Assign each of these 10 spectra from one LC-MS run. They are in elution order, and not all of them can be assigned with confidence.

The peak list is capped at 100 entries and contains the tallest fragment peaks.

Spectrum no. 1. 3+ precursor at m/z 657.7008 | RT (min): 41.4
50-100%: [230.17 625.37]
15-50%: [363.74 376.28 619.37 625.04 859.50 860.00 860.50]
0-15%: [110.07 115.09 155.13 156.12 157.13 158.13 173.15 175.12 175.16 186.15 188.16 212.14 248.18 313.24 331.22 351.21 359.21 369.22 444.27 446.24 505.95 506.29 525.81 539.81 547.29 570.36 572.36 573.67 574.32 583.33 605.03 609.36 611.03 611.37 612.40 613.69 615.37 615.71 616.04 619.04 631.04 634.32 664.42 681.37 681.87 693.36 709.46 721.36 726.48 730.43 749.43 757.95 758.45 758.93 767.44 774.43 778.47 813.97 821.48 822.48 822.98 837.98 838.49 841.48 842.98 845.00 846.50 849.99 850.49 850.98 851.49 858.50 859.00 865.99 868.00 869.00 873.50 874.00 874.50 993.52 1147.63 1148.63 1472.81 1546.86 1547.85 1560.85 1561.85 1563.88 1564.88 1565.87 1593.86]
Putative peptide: (tmt)-ESTSSK(tmt)S(ph)PPRK(tmt) (very high)
Mods: a TMT 6/10/11-plex tag on the N-terminus, a TMT 6/10/11-plex tag on K6, phosphorylation on S7 and a TMT 6/10/11-plex tag on K11
Theoretical neutral mass: 1970.0806 Da
Precursor error: -0.0 ppm
Intensity explained: 27%
Bond coverage: 8 of 10
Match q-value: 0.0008
Species: Homo sapiens
Neutral mass: 1970.081 Da
What each peak is:
whole tag	230.17
a1	331.22
b1	359.21
y4 2+	363.74
y1	376.28
b2	446.24
b6 2+	539.81
b3	547.29
b7-H3PO4 2+	574.32
y3-NH3	612.40
prec-H3PO4 3+	625.04
b4	634.32
a5	693.36
y4-NH3	709.46
b5	721.36
y4	726.48
b10-H3PO4 2+	749.43
y10-H3PO4 2+	757.95
b7-H3PO4	1147.63

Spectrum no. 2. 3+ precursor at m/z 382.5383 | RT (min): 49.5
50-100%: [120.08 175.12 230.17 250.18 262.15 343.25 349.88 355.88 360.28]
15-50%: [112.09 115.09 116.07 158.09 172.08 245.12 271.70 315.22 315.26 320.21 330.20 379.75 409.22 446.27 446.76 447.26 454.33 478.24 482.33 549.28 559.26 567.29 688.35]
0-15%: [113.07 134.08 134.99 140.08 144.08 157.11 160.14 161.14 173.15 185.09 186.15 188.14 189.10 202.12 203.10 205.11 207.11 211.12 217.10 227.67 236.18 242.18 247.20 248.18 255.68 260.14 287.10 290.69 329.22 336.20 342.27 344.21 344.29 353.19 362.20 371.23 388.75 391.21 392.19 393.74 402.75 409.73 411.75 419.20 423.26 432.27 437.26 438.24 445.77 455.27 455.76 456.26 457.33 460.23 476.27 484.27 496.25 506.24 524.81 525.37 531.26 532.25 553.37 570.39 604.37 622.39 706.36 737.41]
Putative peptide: (tmt)-LRAS(ph)FSR (very high)
Mods: a TMT 6/10/11-plex tag on the N-terminus and phosphorylation on S4
Theoretical neutral mass: 1144.5957 Da
Precursor error: -2.3 ppm
Intensity explained: 47%
Bond coverage: 6 of 6
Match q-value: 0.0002
Species: Homo sapiens
Neutral mass: 1144.593 Da
What each peak is:
imm(R-NH3)	112.09
imm(F)	120.08
y1-H2O	157.11
y1-NH3	158.09
y1	175.12
y3 2+	205.11
whole tag	230.17
y2-NH3	245.12
b2 2+	250.18
y2	262.15
a1	315.26
b4-H3PO4 2+	320.21
b1	343.25
prec-H3PO4 3+	349.88
y6-H3PO4 2+	353.19
y3-H2O	391.21
y3-NH3	392.19
b5-H3PO4 2+	393.74
y3	409.22
b6-H3PO4 2+	437.26
y4-H3PO4	478.24
b2-NH3	482.33
y5-H3PO4	549.28
b3-NH3	553.37
b3	570.39

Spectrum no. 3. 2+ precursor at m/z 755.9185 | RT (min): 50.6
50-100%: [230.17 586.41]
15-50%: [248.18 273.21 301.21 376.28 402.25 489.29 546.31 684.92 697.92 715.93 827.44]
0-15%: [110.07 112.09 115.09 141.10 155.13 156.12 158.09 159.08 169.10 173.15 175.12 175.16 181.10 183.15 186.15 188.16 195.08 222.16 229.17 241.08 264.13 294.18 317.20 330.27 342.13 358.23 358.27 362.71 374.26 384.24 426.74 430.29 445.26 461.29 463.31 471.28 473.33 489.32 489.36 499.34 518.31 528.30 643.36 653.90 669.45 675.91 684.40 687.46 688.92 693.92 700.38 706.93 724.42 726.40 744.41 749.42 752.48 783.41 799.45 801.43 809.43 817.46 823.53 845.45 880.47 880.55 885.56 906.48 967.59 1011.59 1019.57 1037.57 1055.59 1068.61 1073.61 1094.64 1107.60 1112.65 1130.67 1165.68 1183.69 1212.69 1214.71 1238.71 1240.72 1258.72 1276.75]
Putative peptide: (tmt)-ATSGPTT(ph)PLK(tmt) (high)
Mods: a TMT 6/10/11-plex tag on the N-terminus, phosphorylation on T7 and a TMT 6/10/11-plex tag on K10
Theoretical neutral mass: 1509.8210 Da
Precursor error: +1.0 ppm
Intensity explained: 54%
Bond coverage: 9 of 9
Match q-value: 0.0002
Species: Homo sapiens
Neutral mass: 1509.822 Da
What each peak is:
whole tag	230.17
a1	273.21
b1	301.21
y1-H2O	358.27
a2	374.26
y1	376.28
b2-H2O	384.24
b2	402.25
a3	461.29
b3-H2O	471.28
b3	489.29
y2	489.36
a4	518.31
b4-H2O	528.30
b4	546.31
y3	586.41
b5	643.36
y4-H3PO4	669.45
prec-H3PO4 2+	706.93
b6-H2O	726.40
b6	744.41
y4-H2O	749.42
b7-H3PO4	827.44
y9-H3PO4	1112.65

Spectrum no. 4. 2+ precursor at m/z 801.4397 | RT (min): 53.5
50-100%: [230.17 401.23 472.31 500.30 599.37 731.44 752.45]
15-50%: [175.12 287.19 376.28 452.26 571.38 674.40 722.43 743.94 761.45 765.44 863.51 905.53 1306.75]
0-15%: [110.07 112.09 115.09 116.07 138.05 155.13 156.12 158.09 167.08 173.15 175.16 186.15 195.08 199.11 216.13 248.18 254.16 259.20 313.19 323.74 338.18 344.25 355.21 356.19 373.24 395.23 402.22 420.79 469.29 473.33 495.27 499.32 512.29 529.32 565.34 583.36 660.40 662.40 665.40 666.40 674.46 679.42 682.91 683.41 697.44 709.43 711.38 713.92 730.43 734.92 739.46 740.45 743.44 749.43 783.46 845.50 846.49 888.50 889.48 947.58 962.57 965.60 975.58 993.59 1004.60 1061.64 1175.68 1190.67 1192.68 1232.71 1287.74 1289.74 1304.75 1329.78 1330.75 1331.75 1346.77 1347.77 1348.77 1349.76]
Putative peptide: (tmt)-GNVVPS(ph)PLPTRR (very high)
Mods: a TMT 6/10/11-plex tag on the N-terminus and phosphorylation on S6
Theoretical neutral mass: 1600.8653 Da
Precursor error: -0.3 ppm
Intensity explained: 51%
Bond coverage: 7 of 11
Species: Homo sapiens
Neutral mass: 1600.865 Da
What each peak is:
imm(R-NH3)	112.09
y1-NH3	158.09
y1	175.12
internal PT	199.11
whole tag	230.17
a1	259.20
b1	287.19
internal NVV	313.19
internal PTR	355.21
a2	373.24
b2	401.23
a3	472.31
b3	500.30
y4-NH3	512.29
y4	529.32
internal PLPTR	565.34
a4	571.38
b4	599.37
b11-H3PO4 2+	665.40
y6-NH3	722.43
y6	739.46
prec-H3PO4 2+	752.45
b6-H3PO4	765.44
y8-H3PO4	905.53
b8-H3PO4	975.58
y9-H3PO4	1004.60
b11-H3PO4	1329.78

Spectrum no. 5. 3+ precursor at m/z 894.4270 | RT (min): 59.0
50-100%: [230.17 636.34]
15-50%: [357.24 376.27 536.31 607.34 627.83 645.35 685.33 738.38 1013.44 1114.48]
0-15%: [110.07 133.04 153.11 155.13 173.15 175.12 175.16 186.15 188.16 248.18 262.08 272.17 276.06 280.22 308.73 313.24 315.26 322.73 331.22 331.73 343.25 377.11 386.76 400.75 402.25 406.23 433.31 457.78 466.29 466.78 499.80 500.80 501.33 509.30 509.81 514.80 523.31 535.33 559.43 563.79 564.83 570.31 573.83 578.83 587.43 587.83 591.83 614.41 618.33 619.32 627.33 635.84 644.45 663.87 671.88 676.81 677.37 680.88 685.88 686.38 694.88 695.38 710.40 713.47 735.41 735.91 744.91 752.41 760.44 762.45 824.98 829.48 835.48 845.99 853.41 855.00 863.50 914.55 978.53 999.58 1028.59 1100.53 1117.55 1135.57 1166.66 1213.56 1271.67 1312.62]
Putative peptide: (tmt)-K(tmt)GS(ph)SNNQDVVTC(cam)DMAC(cam)K(tmt) (very high)
Mods: a TMT 6/10/11-plex tag on the N-terminus, a TMT 6/10/11-plex tag on K1, phosphorylation on S3, carbamidomethylation on C12, carbamidomethylation on C16 and a TMT 6/10/11-plex tag on K17
Theoretical neutral mass: 2680.2629 Da
Precursor error: -1.4 ppm
Intensity explained: 58%
Bond coverage: 13 of 16
Species: Homo sapiens
Neutral mass: 2680.259 Da
What each peak is:
imm(C(cam))	133.04
whole tag	230.17
internal TC(cam)	262.08
internal C(cam)D	276.06
b2 2+	322.73
b3-H3PO4 2+	357.24
y1	376.27
internal TC(cam)D	377.11
b4-H3PO4 2+	400.75
b3 2+	406.23
b5-H3PO4 2+	457.78
b6-H3PO4 2+	514.80
y2	536.31
a1	559.43
b6 2+	563.79
b7-H3PO4 2+	578.83
b1	587.43
y3	607.34
b8-H3PO4 2+	636.34
b2	644.45
b8-NH3 2+	676.81
b8 2+	685.33
b9-H3PO4 2+	685.88
b9-H3PO4 2+ M+1	686.38
b3-H3PO4	713.47
b10-H3PO4 2+	735.41
b10-H3PO4 2+ M+1	735.91
y4	738.38
y5	853.41
b5-H3PO4	914.55
y6	1013.44
b6-H3PO4	1028.59
y7	1114.48
y8	1213.56
b8-H3PO4	1271.67
y9	1312.62

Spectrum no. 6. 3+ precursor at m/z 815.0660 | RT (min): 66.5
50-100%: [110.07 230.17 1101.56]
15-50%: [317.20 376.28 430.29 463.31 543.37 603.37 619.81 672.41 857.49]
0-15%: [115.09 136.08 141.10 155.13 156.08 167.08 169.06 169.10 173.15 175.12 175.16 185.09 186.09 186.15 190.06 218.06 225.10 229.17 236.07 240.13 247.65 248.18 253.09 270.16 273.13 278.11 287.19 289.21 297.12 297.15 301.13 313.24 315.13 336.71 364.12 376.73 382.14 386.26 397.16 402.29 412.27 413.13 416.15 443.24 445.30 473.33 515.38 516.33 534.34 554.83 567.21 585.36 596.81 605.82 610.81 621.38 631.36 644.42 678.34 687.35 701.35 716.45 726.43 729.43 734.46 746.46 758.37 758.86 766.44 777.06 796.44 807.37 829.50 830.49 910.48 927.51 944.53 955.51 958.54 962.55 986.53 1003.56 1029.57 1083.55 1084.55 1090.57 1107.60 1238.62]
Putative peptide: (tmt)-SLLEGQEDHYNNLS(ph)ASK(tmt) (very high)
Mods: a TMT 6/10/11-plex tag on the N-terminus, phosphorylation on S14 and a TMT 6/10/11-plex tag on K17
Theoretical neutral mass: 2442.1834 Da
Precursor error: -2.9 ppm
Intensity explained: 78%
Bond coverage: 14 of 16
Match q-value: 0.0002
Species: Homo sapiens
Neutral mass: 2442.176 Da
What each peak is:
imm(H)	110.07
imm(Y)	136.08
internal GQ	186.09
internal DH-CO	225.10
whole tag	230.17
internal DH	253.09
internal HY-CO	273.13
internal YN	278.11
a1	289.21
internal EGQ-H2O	297.12
internal HY	301.13
internal EGQ	315.13
b1	317.20
internal EDH-H2O	364.12
y1	376.28
internal EDH	382.14
a2	402.29
b2-H2O	412.27
internal DHY	416.15
b2	430.29
y2-H2O	445.30
y2	463.31
a3	515.38
y3-H2O	516.33
y3	534.34
b3	543.37
y4-H3PO4	603.37
b9-H2O 2+	610.81
b9 2+	619.81
a4	644.42
b4	672.41
y4	701.35
y5-H3PO4	716.45
b5	729.43
b11 2+	758.37
b11 2+ M+1	758.86
a6	829.50
y6-H3PO4	830.49
b6	857.49
y7-H3PO4	944.53
a7	958.54
b7	986.53
b8-H2O	1083.55
b8-H2O M+1	1084.55
b8	1101.56
y8-H3PO4	1107.60
b9	1238.62

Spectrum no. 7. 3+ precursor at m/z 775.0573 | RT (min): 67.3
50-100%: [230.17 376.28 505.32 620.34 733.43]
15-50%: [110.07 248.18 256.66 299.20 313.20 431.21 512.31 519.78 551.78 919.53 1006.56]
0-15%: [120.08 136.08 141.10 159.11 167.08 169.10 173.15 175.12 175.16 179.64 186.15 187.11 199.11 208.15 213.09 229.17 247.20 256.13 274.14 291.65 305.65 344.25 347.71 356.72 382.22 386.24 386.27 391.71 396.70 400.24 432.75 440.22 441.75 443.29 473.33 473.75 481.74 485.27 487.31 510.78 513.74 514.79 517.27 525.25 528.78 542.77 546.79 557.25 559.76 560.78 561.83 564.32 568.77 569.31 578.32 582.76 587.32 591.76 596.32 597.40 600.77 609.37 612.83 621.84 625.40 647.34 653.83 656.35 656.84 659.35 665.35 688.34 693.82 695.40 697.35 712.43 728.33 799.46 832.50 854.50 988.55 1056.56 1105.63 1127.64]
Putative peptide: (tmt)-RGS(ph)ISSM(ox)SSVSSVLDEK(tmt) (very high)
Mods: a TMT 6/10/11-plex tag on the N-terminus, phosphorylation on S3, oxidation on M7 and a TMT 6/10/11-plex tag on K17
Theoretical neutral mass: 2322.1544 Da
Precursor error: -1.9 ppm
Intensity explained: 57%
Bond coverage: 11 of 16
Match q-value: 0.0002
Species: Homo sapiens
Neutral mass: 2322.150 Da
What each peak is:
internal SV-CO	159.11
internal SV-H2O	169.10
internal SV	187.11
whole tag	230.17
internal SSV-H2O	256.13
b3-H3PO4 2+	256.66
internal SSV	274.14
b3 2+	305.65
b4-H3PO4 2+	313.20
b5-H3PO4 2+	356.72
y1	376.28
b1	386.27
b5-H2O 2+	396.70
b6-H3PO4 2+	400.24
b6-H2O 2+	440.22
b2	443.29
b7-H3PO4 2+	473.75
y2-H2O	487.31
y2	505.32
b3-H3PO4	512.31
b7-H2O 2+	513.74
b8-H3PO4 2+	517.27
b8-H2O 2+	557.25
b9-H3PO4 2+	560.78
b9-H2O 2+	600.77
y3	620.34
b4-H3PO4	625.40
b11-H3PO4 2+	653.83
b11-H2O 2+	693.82
b12-H3PO4 2+	697.35
b5-H3PO4	712.43
y4	733.43
b6-H3PO4	799.46
y5	832.50
y6	919.53
y7-H2O	988.55
y7	1006.56
y8	1105.63

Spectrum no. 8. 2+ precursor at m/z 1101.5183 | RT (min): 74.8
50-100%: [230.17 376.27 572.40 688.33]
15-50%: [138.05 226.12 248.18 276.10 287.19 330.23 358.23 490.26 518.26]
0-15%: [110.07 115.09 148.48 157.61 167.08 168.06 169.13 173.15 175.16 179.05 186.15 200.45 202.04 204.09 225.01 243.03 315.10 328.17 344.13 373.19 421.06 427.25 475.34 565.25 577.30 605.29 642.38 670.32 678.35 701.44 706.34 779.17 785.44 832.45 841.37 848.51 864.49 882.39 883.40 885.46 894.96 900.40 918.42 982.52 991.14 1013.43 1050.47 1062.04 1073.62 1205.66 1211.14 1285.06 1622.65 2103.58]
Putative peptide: (tmt)-GAC(cam)ST(ph)PDMPQFEPVK(tmt) (very high)
Mods: a TMT 6/10/11-plex tag on the N-terminus, carbamidomethylation on C3, phosphorylation on T5 and a TMT 6/10/11-plex tag on K15
Theoretical neutral mass: 2201.0304 Da
Precursor error: -3.8 ppm
Intensity explained: 52%
Bond coverage: 10 of 14
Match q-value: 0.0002
Species: Homo sapiens
Neutral mass: 2201.022 Da
What each peak is:
whole tag	230.17
b1	287.19
a2	330.23
internal PDM	344.13
b2	358.23
internal PQF	373.19
y1	376.27
y2	475.34
a3	490.26
b3	518.26
y3	572.40
a4	577.30
b4	605.29
b5-H3PO4	688.33
y4	701.44
y5	848.51
b7-H3PO4	900.40
y7	1073.62

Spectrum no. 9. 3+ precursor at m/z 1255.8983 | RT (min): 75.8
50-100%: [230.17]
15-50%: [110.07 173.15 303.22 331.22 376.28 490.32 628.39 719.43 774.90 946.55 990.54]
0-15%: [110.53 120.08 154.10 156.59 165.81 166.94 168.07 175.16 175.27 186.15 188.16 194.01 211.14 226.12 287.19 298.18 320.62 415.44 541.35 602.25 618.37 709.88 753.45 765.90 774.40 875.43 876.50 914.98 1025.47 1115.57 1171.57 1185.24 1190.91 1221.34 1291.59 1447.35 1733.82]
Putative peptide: (tmt)-TPLSFTNPLHS(ph)DDS(ph)DSDERNSDGAVTQNK(tmt) (moderate); alternatively (tmt)-TPLSFTNPLHS(ph)DDSDS(ph)DERNSDGAVTQNK(tmt) (very low)
The fragments leave the site open.
Neutral mass: 3764.673 Da
What each peak is (best match):
imm(H)	110.07
imm(F)	120.08
internal PL	211.14
whole tag	230.17
internal PLS	298.18
a1	303.22
b1	331.22
y1	376.28
y2	490.32
b3	541.35
y3	618.37
b4	628.39
y11 2+	709.88
y4	719.43
y12 2+	774.40
y14 2+	875.43
b6	876.50
y7	946.55
b7	990.54

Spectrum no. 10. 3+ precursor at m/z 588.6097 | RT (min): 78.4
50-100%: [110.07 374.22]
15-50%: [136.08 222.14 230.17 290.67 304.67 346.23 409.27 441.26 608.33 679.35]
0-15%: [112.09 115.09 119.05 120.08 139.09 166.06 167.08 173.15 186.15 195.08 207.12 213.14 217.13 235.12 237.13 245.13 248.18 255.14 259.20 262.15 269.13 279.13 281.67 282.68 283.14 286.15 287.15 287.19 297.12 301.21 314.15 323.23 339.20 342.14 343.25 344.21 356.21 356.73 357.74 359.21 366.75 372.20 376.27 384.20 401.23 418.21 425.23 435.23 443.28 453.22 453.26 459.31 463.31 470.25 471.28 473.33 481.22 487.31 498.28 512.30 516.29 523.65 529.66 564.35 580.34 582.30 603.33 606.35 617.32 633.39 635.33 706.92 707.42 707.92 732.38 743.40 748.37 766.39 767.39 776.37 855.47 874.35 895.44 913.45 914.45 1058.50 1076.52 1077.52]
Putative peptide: (tmt)-GSPHYFS(ph)PFRPY (high); alternatively (tmt)-GSPHY(ph)FSPFRPY (very low)
The fragments leave the site open.
Mods: a TMT 6/10/11-plex tag on the N-terminus and phosphorylation on S7
Theoretical neutral mass: 1762.8071 Da
Precursor error: +0.1 ppm
Intensity explained: 63%
Bond coverage: 8 of 11
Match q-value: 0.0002
Species: Homo sapiens
Neutral mass: 1762.807 Da
What each peak is (best match):
imm(H)	110.07
imm(R-NH3)	112.09
imm(F)	120.08
imm(Y)	136.08
internal PH-CO	207.12
internal PF-CO	217.13
whole tag	230.17
internal PH	235.12
internal PF	245.13
a1	259.20
y2	279.13
y4-NH3 2+	283.14
b1	287.19
b4 2+	304.67
a2	346.23
b2-H2O	356.21
b2	374.22
internal PFR	401.23
y3-NH3	418.21
y3	435.23
a3	443.28
b3-H2O	453.26
b3	471.28
internal PFRP	498.28
a4	580.34
y4	582.30
b4	608.33
y5	679.35
y6-H3PO4	748.37
y7-H3PO4	895.44
y8-H3PO4	1058.50

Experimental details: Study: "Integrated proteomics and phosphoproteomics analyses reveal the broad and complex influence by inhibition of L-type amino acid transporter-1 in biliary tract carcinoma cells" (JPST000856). The sample was taken from Homo sapiens. Four biliary tract cancer cell lines were treated with the LAT1-specific inhibitor JPH203 to examine changes in protein expression and phosphorylation signalling. Treated and control samples of each cell line were labelled with tandem mass tags and analysed as whole proteome and as IMAC-enriched phosphoproteome, each labelled set split into several fractions. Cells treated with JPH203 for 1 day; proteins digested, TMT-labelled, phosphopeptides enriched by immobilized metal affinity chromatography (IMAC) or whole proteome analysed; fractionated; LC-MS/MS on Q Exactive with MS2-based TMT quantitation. Experimental condition: strain: HuCCT1; material: biliary tract cancer cells; extract: IMAC phosphopeptide enrichment. The sample was digested using trypsin. Instrument | Q Exactive.